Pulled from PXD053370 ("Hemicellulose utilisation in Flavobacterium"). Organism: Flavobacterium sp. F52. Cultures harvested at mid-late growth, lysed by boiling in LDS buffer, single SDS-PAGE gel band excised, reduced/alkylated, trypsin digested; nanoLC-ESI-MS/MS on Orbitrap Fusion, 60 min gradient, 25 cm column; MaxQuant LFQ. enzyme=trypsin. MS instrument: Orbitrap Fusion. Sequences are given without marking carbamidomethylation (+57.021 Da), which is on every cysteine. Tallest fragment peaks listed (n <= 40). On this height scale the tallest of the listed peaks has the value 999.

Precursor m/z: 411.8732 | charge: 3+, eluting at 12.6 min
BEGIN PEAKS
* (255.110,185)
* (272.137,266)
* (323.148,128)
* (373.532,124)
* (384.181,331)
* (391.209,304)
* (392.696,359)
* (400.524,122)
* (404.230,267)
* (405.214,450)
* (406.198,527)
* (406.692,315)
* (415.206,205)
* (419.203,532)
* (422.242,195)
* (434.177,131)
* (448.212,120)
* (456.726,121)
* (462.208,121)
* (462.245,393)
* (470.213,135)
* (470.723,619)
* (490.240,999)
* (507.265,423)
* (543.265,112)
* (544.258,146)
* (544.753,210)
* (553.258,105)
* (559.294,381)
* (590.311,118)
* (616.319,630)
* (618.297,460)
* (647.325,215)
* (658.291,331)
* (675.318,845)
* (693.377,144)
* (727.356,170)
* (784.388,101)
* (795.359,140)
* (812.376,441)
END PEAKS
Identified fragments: y3 422.242, y4 559.294, y5 616.319, y9+++ 373.532, b2 272.137, b3 419.203, b4 490.240, b5 618.297, b6 675.318, b7 812.376, b7++ 406.692, b8++ 470.723, b9++ 544.258, y3-H2O 404.230, y3-NH3 405.214, y6-NH3 727.356, b2-NH3 255.110, b6-NH3 658.291, b7-NH3 795.359, b8-NH3++ 462.208, a3 391.209, a4 462.245, a6 647.325, a7 784.388, parent-NH3+++ 406.198, int QGH 323.148, int GHQF 470.213
Putative peptide: DRFAQGHQFK
Est. probability: 99%
PTMs: none
Elemental formula: C55H80N18O15
Calculated monoisotopic mass: 1232.6051 Da
Precursor mass error: -5.9 ppm
Backbone bonds with an ion: 9 of 9
Order taken from the database: none